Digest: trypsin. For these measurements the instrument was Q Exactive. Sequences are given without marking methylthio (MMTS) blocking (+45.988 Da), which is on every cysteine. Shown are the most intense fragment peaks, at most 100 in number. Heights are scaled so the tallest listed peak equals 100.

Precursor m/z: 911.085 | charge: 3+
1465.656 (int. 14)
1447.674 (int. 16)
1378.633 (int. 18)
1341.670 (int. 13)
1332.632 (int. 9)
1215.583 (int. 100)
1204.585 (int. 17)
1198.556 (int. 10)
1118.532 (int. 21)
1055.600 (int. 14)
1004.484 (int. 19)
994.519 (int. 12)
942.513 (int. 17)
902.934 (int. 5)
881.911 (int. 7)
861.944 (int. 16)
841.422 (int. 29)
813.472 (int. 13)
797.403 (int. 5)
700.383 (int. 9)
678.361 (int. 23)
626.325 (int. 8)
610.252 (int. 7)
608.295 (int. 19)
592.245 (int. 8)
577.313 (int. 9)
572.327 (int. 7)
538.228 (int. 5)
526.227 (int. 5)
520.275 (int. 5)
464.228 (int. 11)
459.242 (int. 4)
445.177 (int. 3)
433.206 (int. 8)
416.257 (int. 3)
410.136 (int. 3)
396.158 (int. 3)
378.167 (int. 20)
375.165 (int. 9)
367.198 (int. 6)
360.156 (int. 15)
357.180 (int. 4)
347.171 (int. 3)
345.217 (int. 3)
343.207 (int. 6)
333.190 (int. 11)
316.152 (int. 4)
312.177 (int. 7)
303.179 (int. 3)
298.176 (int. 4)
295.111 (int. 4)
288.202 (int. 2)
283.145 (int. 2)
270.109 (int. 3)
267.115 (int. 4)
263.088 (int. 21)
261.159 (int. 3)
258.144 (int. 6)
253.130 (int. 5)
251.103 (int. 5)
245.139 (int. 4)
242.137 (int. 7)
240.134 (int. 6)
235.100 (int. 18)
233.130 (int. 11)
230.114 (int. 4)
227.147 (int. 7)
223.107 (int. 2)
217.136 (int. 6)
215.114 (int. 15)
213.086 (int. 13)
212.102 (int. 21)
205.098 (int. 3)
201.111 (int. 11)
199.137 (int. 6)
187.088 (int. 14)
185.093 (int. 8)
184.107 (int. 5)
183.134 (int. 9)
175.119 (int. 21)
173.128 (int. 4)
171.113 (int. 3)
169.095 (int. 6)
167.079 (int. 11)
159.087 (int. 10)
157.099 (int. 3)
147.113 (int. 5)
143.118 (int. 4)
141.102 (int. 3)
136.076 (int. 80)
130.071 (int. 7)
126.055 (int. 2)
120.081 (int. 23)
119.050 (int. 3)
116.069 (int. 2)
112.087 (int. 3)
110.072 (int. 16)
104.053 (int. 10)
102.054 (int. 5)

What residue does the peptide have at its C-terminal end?
R = arginine.

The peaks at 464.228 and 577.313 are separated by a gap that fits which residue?
With a residue mass of 113.084, leucine or isoleucine (L/I) matches the gap of 113.085.

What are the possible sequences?
#1 VDYMTPDFPSLSYPNYYTLMTGR (prob. 99%)

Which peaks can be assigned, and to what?
- y1, 175.12
- y3, 333.19
- y4, 464.23
- y5, 577.31
- y6, 678.36
- y7, 841.42
- y8, 1004.48
- y9, 1118.53
- y10, 1215.58
- y10++, 608.30
- y11, 1378.63
- b3, 378.17
- b5, 610.25
- y2-NH3, 215.11
- y10-NH3, 1198.56
- y12-H2O, 1447.67
- b3-H2O, 360.16
- b5-H2O, 592.25
- PS-CO internal, 157.10
- PN-CO internal, 184.11
- PS internal, 185.09
- PN internal, 212.10
- PD internal, 213.09
- SY-CO internal, 223.11
- SY internal, 251.10
- YM-CO internal, 267.12
- YM internal, 295.11
- PSL internal, 298.18
- YPN internal, 375.17
- YMT internal, 396.16
- DYM internal, 410.14
- MTPD internal, 445.18
- YPNY internal, 538.23
- immonium M, 104.05
- immonium R-NH3, 112.09
- immonium F, 120.08
- immonium Y, 136.08